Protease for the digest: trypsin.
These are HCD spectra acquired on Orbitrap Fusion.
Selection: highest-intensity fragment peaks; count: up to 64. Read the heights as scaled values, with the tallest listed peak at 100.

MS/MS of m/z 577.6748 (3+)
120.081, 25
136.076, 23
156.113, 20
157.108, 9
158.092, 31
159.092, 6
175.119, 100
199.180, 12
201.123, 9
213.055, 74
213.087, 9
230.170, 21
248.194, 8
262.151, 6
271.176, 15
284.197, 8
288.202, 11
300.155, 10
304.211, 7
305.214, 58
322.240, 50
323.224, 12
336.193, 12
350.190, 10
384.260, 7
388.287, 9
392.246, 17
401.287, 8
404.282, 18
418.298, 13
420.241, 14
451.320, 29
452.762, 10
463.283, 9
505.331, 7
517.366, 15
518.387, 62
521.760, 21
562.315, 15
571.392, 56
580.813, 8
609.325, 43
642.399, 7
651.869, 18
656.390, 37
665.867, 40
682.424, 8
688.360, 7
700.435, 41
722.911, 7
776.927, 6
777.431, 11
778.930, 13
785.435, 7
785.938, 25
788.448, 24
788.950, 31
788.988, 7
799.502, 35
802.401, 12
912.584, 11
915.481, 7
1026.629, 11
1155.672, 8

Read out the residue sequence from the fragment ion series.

In neutral form, the 3+ precursor at m/z 577.6748 has a mass of 1730.003 Da.

Start at 19.018 (water plus a proton) and follow the y series from the C-terminus:
y1 175.119: +156.101 = R
y2 288.202: +113.083 = L/I
y3 401.287: +113.085 = L/I
y5 571.392: +170.105 = possibly A + V, or G + L/I
y6 700.435: +129.043 = E
y7 799.502: +99.067 = V
y8 912.584: +113.082 = L/I
y9 1026.629: +114.045 = N
y10 1155.672: +129.043 = E
Delta mass, final y ion to intact peptide (MH+): 575.34 = possibly D + R, after taking off the terminal +304.21

Sequence with mass gaps: [575.34 Da]ENLVE[170.105 Da]LLR. L is written for L/I.

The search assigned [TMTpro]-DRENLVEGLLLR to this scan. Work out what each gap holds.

Gap 575.34 -> [TMTpro]-DR (575.335)
Gap 170.105 -> GL (170.106)
The whole peptide comes to 1730.001 Da, against 1730.003 measured.

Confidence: 99%
Identified fragments: 175.119 is y1; 288.202 is y2; 401.287 is y3; 571.392 is y5; 700.435 is y6; 799.502 is y7; 912.584 is y8; 1026.629 is y9; 1155.672 is y10; 656.390 is y11 2+; 420.241 is b1; 580.813 is b7 2+; 609.325 is b8 2+; 665.867 is b9 2+; 157.108 is y1-H2O; 158.092 is y1-NH3; 271.176 is y2-NH3; 384.260 is y3-NH3; 682.424 is y6-H2O; 688.360 is b3-NH3; 802.401 is b4-NH3; 915.481 is b5-NH3; 392.246 is a1; 284.197 is internal GLL; 300.155 is internal EGL; 305.214 is intact tag